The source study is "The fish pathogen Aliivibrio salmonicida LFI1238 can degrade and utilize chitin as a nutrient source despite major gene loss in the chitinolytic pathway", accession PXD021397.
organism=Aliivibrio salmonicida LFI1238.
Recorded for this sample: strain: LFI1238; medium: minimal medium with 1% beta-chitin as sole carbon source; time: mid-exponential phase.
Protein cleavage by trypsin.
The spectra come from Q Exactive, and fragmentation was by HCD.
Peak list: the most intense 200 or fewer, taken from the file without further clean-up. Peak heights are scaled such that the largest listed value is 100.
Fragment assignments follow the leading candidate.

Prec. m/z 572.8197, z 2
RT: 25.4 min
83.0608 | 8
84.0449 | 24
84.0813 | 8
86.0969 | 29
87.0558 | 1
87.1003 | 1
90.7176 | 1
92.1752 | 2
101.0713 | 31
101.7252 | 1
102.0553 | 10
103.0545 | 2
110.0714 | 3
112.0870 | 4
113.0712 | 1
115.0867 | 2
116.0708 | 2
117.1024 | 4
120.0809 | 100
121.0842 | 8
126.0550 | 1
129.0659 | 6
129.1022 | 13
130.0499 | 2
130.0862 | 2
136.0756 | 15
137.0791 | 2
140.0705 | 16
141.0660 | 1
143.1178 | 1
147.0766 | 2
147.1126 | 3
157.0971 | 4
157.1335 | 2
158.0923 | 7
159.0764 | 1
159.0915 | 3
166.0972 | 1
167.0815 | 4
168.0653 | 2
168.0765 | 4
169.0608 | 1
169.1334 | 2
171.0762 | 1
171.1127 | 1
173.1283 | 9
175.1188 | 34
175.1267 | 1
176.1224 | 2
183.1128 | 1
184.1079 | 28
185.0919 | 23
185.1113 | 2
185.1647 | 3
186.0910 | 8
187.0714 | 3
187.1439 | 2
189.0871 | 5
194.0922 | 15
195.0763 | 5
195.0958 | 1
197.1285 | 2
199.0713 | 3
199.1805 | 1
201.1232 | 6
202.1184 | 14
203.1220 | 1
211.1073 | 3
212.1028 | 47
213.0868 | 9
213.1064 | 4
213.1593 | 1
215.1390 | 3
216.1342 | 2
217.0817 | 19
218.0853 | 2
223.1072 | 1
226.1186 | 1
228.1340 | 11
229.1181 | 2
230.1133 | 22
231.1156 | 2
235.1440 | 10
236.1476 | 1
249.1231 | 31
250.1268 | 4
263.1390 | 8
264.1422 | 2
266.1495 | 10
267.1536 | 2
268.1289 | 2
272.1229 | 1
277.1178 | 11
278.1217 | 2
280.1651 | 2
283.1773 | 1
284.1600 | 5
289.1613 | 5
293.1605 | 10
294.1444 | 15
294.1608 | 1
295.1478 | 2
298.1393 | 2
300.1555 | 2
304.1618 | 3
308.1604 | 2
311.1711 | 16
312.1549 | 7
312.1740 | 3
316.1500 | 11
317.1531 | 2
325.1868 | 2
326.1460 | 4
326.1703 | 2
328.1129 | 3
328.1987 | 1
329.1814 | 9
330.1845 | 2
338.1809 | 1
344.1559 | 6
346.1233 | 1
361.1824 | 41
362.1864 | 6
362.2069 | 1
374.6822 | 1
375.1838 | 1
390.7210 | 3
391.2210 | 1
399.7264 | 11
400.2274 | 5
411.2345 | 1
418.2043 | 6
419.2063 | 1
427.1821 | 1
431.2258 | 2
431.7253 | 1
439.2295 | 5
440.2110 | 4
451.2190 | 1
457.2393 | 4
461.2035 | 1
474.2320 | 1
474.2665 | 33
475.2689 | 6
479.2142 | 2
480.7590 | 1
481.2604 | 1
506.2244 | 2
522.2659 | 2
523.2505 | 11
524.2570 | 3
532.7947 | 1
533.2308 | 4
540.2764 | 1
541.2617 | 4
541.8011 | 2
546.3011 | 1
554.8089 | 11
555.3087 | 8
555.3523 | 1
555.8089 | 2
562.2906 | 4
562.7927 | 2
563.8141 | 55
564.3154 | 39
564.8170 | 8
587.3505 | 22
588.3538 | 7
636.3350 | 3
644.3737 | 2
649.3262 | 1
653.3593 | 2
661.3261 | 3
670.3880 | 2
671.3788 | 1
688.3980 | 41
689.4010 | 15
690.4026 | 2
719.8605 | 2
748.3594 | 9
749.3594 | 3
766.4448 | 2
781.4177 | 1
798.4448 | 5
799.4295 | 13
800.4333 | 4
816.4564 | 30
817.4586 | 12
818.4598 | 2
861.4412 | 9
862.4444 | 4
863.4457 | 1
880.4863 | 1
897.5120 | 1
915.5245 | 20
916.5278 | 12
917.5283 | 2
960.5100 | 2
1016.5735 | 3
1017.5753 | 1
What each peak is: y1 +R (175.1188); y2 +E (304.1618); y3 +G (361.1824); y4 +L (474.2665); y5 +L (587.3505); y6 +T (688.3980); y7 +Q (816.4564); y8 +V (915.5245); y9 +T (1016.5735); b2 +QT (230.1133); b3 +V (329.1814); b4 +Q (457.2393); y1-NH3 (158.0923); y3-NH3 (344.1559); y6-H2O (670.3880); y7-H2O (798.4448); y7-NH3 (799.4295); y7-H2O(2+) (399.7264); y8-H2O (897.5120); b2-H2O (212.1028); b2-NH3 (213.0868); b3-H2O (311.1711); b3-NH3 (312.1549); b4-H2O (439.2295); b4-NH3 (440.2110); b5-H2O (540.2764); b5-NH3 (541.2617); b6-H2O (653.3593); b7-H2O (766.4448); a1 (101.0713); a2 (202.1184); parent-H2O(2+) (563.8141); internal-LG-CO (143.1178); internal-GE-CO (159.0764); internal-GE-H2O (169.0608); internal-LG (171.1127); internal-TV-CO (173.1283); internal-TV-H2O (183.1128); internal-GE (187.0714); internal-TL-CO (187.1439); internal-TL-H2O (197.1285); internal-TV (201.1232); internal-TL (215.1390); internal-VQ (228.1340); internal-LGE (300.1555); imm E-H2O (84.0449); imm L/I (86.0969); imm E (102.0553); imm R-NH3 (112.0870); imm L/I isotope (87.1003); y1 isotope (176.1224); a2 isotope (203.1220); b2-H2O isotope (213.1064); b2 isotope (231.1156); b3-H2O isotope (312.1740); b3 isotope (330.1845); y3 isotope (362.1864); y7-H2O(2+) isotope (400.2274); y4 isotope (475.2689); parent-H2O(2+) isotope (564.3154); parent-H2O(2+) 2nd isotope (564.8170); y5 isotope (588.3538); y6 isotope (689.4010); y6 2nd isotope (690.4026); y7-NH3 isotope (800.4333); y7 isotope (817.4586); y7 2nd isotope (818.4598); y8 isotope (916.5278); y8 2nd isotope (917.5283); y9 isotope (1017.5753)
Top hit: QTVQTLLGER [0.99]
Calculated monoisotopic mass: 1143.6248 Da
Precursor mass error: +0.1 ppm
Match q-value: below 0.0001
Source protein: Phenylalanine--tRNA ligase alpha subunit (pheS, B6EN08)
Taxon: Aliivibrio salmonicida
Measured neutral mass: 1143.625 Da
Probably co-isolated: FESEVYVLSKDEGGR (3+, m/z 572.28): b2 (277.1178); y3 (289.1613); y4 (418.2043); y5 (533.2308); y6 (661.3261); y7 (748.3594); y8 (861.4412); y9 (960.5100)